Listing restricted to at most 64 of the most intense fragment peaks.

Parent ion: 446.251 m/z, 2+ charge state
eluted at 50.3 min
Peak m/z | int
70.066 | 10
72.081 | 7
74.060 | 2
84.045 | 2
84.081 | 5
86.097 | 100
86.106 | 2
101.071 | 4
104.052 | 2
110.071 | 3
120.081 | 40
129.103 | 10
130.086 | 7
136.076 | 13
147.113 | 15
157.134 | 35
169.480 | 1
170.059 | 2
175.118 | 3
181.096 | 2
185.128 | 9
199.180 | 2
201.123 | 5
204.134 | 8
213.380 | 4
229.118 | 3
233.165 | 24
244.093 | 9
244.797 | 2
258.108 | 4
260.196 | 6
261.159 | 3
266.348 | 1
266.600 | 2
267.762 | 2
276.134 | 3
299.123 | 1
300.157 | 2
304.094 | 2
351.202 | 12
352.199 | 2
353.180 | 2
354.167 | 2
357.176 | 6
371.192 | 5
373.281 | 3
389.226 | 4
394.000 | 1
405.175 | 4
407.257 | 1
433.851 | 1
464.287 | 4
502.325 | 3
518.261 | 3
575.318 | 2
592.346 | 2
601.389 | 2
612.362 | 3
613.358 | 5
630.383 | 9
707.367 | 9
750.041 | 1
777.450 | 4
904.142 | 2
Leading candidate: ALDQIFGK (confident)
PTMs: none
Calculated monoisotopic mass: 890.4862 Da
Share of listed intensity explained: 64%
Backbone bonds with an ion: 6 of 7
Measured neutral mass: 890.487 Da
Residues whose order the peaks leave open: A1-L2
Peak identities:
| m/z | ion |
|---|---|
| 84.045 | Imm-Q-NH3 |
| 84.081 | Imm-K-NH3 |
| 86.097 | Imm-L/I |
| 101.071 | Imm-Q |
| 120.081 | Imm-F |
| 129.103 | y1-H2O |
| 130.086 | y1-NH3 |
| 147.113 | y1 |
| 157.134 | a2 |
| 185.128 | b2 |
| 201.123 | int(LD-CO) |
| 204.134 | y2 |
| 229.118 | int(LD) |
| 244.093 | int(DQ) |
| 300.157 | b3 |
| 351.202 | y3 |
| 357.176 | int(LDQ) |
| 464.287 | y4 |
| 575.318 | y5-NH3 |
| 592.346 | y5 |
| 707.367 | y6 |
Probably mixed in: LFQELIK (2+, m/z 445.77): y2 260.196, b2 261.159, y3 373.281, y4 502.325, b4 518.261, y5 630.383, y6 777.450

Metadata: Source organism: Maribacter sp. MAR_2009_72. Experimental condition: strain: MAR_2009_72 (DSM 29384); material: cells; medium: HaHa_100V with 0.3 g/L casamino acids; treatment: galactose; dose: 2 g/L; time: harvest at OD600 0.25. Digested with trypsin. Which instrument and fragmentation? Q Exactive HF and HCD.